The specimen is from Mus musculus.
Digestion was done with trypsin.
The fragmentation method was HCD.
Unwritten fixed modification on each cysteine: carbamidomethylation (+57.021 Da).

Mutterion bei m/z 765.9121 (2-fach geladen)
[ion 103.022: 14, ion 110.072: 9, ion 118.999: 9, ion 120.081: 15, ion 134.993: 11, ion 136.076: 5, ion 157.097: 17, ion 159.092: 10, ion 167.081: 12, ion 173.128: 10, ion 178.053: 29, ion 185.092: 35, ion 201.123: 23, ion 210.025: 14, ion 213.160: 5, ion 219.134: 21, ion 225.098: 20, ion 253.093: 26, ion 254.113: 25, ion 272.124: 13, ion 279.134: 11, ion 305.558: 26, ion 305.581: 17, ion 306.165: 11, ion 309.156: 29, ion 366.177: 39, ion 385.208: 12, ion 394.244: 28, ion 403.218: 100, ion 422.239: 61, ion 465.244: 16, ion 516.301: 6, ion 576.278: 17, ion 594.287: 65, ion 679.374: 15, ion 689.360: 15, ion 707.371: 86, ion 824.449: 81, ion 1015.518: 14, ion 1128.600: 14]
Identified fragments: 219.13 = y2 +SL; 306.17 = y3 +S; 403.22 = y4 +P; 516.30 = y5 +L; 824.45 = y8 +PPN; 253.09 = b2 +DH; 366.18 = b3 +L; 465.24 = b4 +V; 594.29 = b5 +E; 707.37 = b6 +I; 1015.52 = b9 +PPN; 1128.60 = b10 +L; 201.12 = y2-H2O; 385.21 = y4-H2O; 576.28 = b5-H2O; 689.36 = b6-H2O; 225.10 = a2; 679.37 = a6; 157.10 = int(PS-CO); 167.08 = int(PS-H2O); 185.09 = int(PS); 213.16 = int(LV); 254.11 = int(PSS-H2O); 272.12 = int(PSS); 309.16 = int(PPN); 422.24 = int(IPPN); 110.07 = imm(H)
Candidate: DHLVEIPPNLPSSL (very strong, 99%)
Mods: none; Elemental formula: C69H111N17O22; Precursor error: +0.4 ppm; Share of listed intensity explained: 80%; Backbone bonds with an ion: 9 of 13; Protein: Biglycan (Bgn, Q3TAF9); Taxon: Mus musculus; Precursor neutral mass: 1529.810 Da; Specificity: one end was not made by the enzyme; Order not shown by the fragments: D1-H2, P7-N9, S13-L14